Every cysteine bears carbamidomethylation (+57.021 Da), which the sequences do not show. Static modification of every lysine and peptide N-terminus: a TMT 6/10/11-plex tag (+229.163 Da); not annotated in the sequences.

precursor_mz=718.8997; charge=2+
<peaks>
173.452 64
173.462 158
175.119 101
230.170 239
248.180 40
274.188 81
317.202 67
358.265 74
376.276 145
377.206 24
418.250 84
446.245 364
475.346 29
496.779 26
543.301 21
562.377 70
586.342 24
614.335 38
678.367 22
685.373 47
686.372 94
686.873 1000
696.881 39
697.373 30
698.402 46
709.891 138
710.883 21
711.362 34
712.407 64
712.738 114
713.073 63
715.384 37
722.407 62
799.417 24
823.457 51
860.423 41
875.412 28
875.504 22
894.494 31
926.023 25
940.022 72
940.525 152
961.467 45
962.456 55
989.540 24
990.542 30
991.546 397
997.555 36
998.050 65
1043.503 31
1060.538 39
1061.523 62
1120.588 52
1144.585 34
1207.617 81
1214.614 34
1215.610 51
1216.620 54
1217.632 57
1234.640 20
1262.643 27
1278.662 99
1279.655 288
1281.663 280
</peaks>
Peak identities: 991.546 (y7); 446.245 (b2); 230.170 (whole tag); 376.276 (y1); 709.891 (parent-18^2+); 418.250 (a2); 358.265 (y1-18); 562.377 (y3); 317.202 (b1); 1061.523 (b8); 722.407 (y4); 962.456 (b7); 1120.588 (y8); 823.457 (y5); 614.335 (b4); 715.384 (b5); 894.494 (y6); 1043.503 (b8-18); 697.373 (b5-18); 475.346 (y2); 875.412 (b6); 586.342 (a4); 543.301 (b3)
Candidate: SEPATCSVK, probability 90%
Molecular formula: C55[13C]8H107N13[15N]2O20S
Bonds covered: 8 of 8
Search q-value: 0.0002
Protein: Cilia- and flagella-associated protein 251 (CFAP251, Q8TBY9)
Protein positions: 1104-1112
Organism: Homo sapiens
Observed mass: 1435.785 Da
Residues whose order the peaks leave open: none

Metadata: Species sampled: Homo sapiens. The sample: material: sperm from semen; clinical group: normal. Protein digestion was performed with trypsin. Fragment spectra were generated by HCD and measured on Orbitrap Fusion.